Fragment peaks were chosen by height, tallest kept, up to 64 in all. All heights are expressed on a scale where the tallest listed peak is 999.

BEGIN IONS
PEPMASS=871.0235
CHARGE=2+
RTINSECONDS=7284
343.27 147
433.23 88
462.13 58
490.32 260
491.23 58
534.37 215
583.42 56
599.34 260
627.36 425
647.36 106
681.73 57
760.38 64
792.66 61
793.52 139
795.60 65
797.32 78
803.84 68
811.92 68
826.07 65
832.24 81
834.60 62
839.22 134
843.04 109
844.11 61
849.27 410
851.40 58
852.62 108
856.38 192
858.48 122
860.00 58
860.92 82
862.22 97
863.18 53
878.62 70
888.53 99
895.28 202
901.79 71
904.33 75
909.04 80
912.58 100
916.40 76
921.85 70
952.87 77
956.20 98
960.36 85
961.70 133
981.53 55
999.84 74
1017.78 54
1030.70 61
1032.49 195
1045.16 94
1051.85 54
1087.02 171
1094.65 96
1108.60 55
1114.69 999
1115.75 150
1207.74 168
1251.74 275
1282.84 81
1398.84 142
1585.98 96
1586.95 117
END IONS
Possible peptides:
- (tmt)-LFHPEQLITGK(tmt) [80%]
- (tmt)-IFHPEQLITGK(tmt) [15%]
Mass alone cannot separate the I and L versions.
Matched peaks (best match): y2 at 433.23; y3 at 534.37; y4 at 647.36; y5 at 760.38; y6 at 888.53; y8 at 1114.69; y9 at 1251.74; y10 at 1398.84; b1 at 343.27; b2 at 490.32; b3 at 627.36; b6 at 981.53; b7 at 1094.65; b8 at 1207.74; a3 at 599.34; precursor-H2O(2+) at 862.22; b2 iso1 at 491.23; y8 iso1 at 1115.75

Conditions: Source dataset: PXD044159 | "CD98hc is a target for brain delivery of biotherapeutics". The specimen is from Homo sapiens. Proteolytic enzyme: trypsin. Data were collected with CID fragmentation on Orbitrap Fusion. Fragment masses are of low resolution, good to about 0.5 m/z.